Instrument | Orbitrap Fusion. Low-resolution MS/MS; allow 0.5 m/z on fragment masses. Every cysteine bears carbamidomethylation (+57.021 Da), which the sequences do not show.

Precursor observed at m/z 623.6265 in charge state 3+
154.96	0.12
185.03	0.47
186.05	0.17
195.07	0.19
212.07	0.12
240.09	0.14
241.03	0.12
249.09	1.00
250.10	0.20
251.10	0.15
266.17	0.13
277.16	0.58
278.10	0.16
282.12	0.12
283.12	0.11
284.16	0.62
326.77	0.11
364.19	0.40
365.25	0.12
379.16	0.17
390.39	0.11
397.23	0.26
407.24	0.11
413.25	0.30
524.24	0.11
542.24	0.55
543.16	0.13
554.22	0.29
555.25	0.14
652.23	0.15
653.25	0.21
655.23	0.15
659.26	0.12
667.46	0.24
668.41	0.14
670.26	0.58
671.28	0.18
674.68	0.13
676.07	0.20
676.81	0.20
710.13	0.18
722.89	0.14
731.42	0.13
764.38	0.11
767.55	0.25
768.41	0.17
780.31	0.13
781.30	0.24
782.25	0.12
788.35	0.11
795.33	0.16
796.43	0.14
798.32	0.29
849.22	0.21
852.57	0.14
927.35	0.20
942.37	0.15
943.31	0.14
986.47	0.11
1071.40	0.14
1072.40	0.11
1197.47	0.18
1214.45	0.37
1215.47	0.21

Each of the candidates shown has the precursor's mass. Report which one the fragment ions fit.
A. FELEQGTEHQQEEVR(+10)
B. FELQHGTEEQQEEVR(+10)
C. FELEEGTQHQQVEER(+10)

B, sequence FELQHGTEEQQEEVR(+10). b and y ion matches: 11 for A, 16 for B and 9 for C.

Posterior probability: 99%
Peak annotations: 185.03 [y1 +R(+10)], 284.16 [y2 +V], 413.25 [y3 +E], 542.24 [y4 +E], 670.26 [y5 +Q], 798.32 [y6 +Q], 927.35 [y7 +E], 1214.45 [y10 +GTE], 277.16 [b2 +FE], 655.23 [b5 +LQH], 407.24 [b7^2+ +GT], 942.37 [b8 +E], 1071.40 [b9 +E], 524.24 [y4-H2O], 652.23 [y5-H2O], 653.25 [y5-NH3], 780.31 [y6-H2O], 781.30 [y6-NH3], 1197.47 [y10-NH3], 731.42 [y12-H2O^2+], 795.33 [b7-H2O], 249.09 [a2], 543.16 [y4 isotope], 671.28 [y5 isotope], 782.25 [y6-NH3 isotope], 1072.40 [b9 isotope], 1215.47 [y10 isotope]